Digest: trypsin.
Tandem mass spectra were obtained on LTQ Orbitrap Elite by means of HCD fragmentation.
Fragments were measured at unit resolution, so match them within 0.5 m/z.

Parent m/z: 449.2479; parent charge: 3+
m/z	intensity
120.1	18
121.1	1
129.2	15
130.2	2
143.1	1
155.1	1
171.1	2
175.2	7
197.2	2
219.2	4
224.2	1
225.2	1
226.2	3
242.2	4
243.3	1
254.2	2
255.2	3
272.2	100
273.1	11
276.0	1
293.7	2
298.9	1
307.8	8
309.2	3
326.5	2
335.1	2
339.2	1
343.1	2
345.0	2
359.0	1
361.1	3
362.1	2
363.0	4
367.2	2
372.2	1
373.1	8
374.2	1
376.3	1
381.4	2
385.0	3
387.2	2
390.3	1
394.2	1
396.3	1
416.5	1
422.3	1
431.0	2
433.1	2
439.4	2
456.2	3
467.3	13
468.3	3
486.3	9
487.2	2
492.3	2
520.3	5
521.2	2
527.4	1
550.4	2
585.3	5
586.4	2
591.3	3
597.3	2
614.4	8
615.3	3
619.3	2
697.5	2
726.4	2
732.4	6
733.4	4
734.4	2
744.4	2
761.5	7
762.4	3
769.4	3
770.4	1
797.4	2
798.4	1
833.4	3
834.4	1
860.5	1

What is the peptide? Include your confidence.
KLPGAM(ox)FVVDPR, almost certain

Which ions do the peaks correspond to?
120.1 immonium F; 175.2 y1; 242.2 b2; 255.2 y2-NH3; 272.2 y2; 307.8 b6²⁺; 381.4 b7²⁺; 467.3 b5; 486.3 y4; 487.2 y4 M+1; 585.3 y5; 586.4 y5 M+1; 597.3 b6-NH3; 614.4 b6; 615.3 b6 M+1; 732.4 y6; 761.5 b7; 762.4 b7 M+1

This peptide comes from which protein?
Small ribosomal subunit protein uS2 (rpsB, B8I6D2, Ruminiclostridium cellulolyticum), residues 156 to 167.

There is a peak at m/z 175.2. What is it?
m/z 175.2 corresponds to y1, i.e. the last residue (R), charge 1+.

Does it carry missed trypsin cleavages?
1, namely after K1.

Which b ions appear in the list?
b2, b5, b6 and b7.